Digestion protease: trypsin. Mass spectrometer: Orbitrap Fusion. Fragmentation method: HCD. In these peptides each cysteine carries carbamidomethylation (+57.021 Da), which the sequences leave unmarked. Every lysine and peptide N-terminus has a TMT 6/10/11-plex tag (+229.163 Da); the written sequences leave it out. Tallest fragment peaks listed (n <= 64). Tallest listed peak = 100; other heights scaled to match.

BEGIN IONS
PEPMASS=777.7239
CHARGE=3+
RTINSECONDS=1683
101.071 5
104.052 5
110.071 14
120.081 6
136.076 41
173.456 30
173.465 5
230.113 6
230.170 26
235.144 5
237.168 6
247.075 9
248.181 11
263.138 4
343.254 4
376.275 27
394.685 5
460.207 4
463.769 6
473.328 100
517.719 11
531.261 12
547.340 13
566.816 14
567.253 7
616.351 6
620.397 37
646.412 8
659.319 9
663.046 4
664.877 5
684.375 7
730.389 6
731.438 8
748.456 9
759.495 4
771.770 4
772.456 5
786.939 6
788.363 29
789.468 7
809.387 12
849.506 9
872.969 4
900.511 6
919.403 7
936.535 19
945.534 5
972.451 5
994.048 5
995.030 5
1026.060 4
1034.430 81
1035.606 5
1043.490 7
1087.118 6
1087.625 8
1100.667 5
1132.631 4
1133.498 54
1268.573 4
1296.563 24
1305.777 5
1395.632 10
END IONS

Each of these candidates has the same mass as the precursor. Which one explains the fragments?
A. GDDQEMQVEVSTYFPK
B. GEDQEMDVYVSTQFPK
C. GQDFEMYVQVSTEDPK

Option B: GEDQEMDVYVSTQFPK. Matches (b and y ions) = 4 for A, 16 for B and 5 for C.

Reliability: 0.99
Matched peaks: {"y_2": 473.328, "b_7": 1034.430, "b_8": 1133.498, "Imm-Y": 136.076, "y_3": 620.397, "b_5": 788.363, "y_1": 376.275, "cleaved tag": 230.170, "b_9": 1296.563, "y_6": 936.535, "b_3": 531.261, "b_10": 1395.632, "int MD": 247.075, "y_4": 748.456, "y_5": 849.506, "b_4": 659.319, "b_6": 919.403, "Imm-F": 120.081, "int TQ": 230.113, "y_2²⁺": 237.168, "int VY-CO": 235.144, "Imm-Q": 101.071, "y_7": 1035.606, "Imm-M": 104.052, "int VY": 263.138, "a_9": 1268.573}
Another precursor seems to contribute: VKDTDDVPMILVGNK, charge 3, m/z 777.79; its peaks: y_3 547.340, y_4 646.412, y_5 759.495, y_8 1100.667, b_6 1132.631